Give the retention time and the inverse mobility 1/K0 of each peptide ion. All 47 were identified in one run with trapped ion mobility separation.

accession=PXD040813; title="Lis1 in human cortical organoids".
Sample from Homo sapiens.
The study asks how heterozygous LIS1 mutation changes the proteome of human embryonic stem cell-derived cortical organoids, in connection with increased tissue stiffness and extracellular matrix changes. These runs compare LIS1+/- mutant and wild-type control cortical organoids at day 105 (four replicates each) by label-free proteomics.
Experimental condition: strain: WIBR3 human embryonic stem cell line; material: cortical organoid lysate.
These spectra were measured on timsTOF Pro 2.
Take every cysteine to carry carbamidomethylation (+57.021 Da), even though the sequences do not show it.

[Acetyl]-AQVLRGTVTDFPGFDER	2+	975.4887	71.6	1.122
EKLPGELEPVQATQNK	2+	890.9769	33.5	1.053
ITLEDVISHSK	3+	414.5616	48.0	0.711
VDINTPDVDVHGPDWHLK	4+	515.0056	53.0	0.788
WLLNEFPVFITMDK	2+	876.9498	99.9	1.050
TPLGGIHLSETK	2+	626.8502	30.4	0.941
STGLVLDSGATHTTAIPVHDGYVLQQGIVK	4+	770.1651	59.6	0.981
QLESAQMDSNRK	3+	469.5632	7.4	0.762
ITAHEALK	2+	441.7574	7.2	0.798
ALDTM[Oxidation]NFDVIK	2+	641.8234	48.8	0.920
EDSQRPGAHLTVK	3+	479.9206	9.2	0.757
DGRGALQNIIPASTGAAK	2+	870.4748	44.3	1.058
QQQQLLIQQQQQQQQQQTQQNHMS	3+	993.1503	30.7	0.973
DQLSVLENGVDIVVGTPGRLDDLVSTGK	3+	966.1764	96.0	1.009
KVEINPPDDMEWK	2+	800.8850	45.3	0.995
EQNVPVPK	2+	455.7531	15.1	0.859
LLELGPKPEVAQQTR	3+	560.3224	37.4	0.802
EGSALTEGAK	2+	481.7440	7.8	0.782
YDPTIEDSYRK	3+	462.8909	21.5	0.755
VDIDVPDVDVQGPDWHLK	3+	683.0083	65.4	0.842
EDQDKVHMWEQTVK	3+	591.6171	29.6	0.808
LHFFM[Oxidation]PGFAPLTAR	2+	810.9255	63.5	1.035
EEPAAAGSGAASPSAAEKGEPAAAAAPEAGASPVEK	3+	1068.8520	34.2	1.028
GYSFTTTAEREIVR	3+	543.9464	41.9	0.790
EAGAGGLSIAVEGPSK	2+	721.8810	41.1	0.934
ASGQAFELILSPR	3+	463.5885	60.4	0.766
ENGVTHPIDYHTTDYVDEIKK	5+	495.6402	40.6	0.766
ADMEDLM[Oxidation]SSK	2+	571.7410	17.9	0.857
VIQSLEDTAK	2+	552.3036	22.0	0.861
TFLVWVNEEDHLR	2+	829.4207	60.3	1.057
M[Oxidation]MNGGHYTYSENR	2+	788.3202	10.0	0.956
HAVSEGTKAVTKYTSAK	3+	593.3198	17.3	0.851
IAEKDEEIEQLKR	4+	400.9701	19.3	0.718
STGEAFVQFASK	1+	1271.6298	41.8	1.535
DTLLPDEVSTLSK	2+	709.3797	56.1	0.961
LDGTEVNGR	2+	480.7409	9.4	0.783
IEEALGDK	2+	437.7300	12.9	0.748
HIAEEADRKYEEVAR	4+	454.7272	22.3	0.765
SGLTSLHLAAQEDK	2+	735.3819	32.5	0.987
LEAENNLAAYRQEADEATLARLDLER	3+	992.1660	59.8	1.135
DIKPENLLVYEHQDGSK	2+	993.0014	44.6	1.111
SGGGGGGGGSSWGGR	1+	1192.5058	6.2	1.426
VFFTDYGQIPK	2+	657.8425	55.4	0.966
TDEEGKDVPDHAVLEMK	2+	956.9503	30.8	1.078
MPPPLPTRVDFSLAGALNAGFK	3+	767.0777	103.5	0.882
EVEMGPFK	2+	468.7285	34.4	0.762
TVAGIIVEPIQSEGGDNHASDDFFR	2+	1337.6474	64.8	1.301